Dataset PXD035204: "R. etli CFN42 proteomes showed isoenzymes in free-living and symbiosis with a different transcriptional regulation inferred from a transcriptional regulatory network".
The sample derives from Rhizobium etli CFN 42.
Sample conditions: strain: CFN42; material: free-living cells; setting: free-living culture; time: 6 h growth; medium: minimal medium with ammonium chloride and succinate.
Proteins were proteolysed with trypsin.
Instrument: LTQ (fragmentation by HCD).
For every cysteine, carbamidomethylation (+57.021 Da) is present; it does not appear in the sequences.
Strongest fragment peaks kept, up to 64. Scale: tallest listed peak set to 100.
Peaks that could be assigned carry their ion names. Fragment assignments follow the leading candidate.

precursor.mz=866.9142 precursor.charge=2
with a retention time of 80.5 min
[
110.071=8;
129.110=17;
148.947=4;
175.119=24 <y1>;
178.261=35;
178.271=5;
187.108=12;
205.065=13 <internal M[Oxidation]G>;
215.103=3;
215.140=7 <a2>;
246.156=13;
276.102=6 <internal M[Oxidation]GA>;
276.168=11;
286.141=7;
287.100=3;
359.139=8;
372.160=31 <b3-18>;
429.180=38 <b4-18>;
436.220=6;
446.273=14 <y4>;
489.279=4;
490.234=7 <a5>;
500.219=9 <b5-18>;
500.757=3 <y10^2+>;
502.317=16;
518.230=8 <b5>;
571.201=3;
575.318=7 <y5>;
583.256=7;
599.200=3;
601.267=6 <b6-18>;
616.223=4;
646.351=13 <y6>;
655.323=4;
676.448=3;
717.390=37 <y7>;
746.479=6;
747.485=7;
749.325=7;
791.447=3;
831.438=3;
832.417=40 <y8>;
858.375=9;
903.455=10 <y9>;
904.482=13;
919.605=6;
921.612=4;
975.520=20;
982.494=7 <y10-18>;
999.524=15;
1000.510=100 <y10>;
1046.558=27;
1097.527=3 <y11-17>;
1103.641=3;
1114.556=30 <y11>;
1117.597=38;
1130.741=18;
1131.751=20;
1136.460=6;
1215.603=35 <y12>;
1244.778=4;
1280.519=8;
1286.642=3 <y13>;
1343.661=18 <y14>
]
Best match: EIM[Oxidation]GATNPAN[Deamidated]AAEGTIR [98%]
Modified residues: oxidation on M3 and deamidation on N10
Chemical formula: C70H117N21O28S
Precursor error: +2.4 ppm
Explained intensity: 54%
Bonds covered: 12 of 16
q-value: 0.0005
Taxon: Rhizobium etli
Neutral mass: 1731.814 Da